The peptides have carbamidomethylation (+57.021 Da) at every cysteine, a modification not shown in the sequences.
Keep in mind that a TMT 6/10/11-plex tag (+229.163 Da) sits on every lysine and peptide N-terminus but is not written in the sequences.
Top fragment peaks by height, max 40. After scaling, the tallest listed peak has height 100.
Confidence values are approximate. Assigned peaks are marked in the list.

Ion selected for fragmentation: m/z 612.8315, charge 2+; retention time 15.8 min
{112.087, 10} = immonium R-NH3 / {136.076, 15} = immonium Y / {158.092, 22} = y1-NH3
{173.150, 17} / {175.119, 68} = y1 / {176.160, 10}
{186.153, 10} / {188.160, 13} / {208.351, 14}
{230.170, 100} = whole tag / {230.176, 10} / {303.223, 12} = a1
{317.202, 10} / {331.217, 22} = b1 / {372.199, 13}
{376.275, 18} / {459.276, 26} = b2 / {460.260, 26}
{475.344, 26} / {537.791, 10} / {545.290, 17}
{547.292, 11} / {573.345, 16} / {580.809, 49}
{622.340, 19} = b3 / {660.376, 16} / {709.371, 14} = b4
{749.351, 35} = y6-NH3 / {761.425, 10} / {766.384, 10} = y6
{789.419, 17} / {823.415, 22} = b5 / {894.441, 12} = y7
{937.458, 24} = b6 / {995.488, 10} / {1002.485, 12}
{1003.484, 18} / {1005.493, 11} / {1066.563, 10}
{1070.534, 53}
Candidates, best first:
  TQYSNNIR - 0.99
Modified residues: only the fixed ones
Calculated mass: 1223.6461 Da
Error: +1.9 ppm
Explained intensity: 49%
Bonds covered: 7 of 7
Organism: Homo sapiens
Precursor neutral mass: 1223.648 Da
Termini: one end was not made by the enzyme
Residues whose order the peaks leave open: none

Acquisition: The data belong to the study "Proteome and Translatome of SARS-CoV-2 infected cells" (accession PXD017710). Organism(s): Homo sapiens. Conditions of this sample: run type: fraction series; material: cells; fraction: 2. Protein cleavage by trypsin. Note that the data were acquired on Q Exactive HF with HCD fragmentation.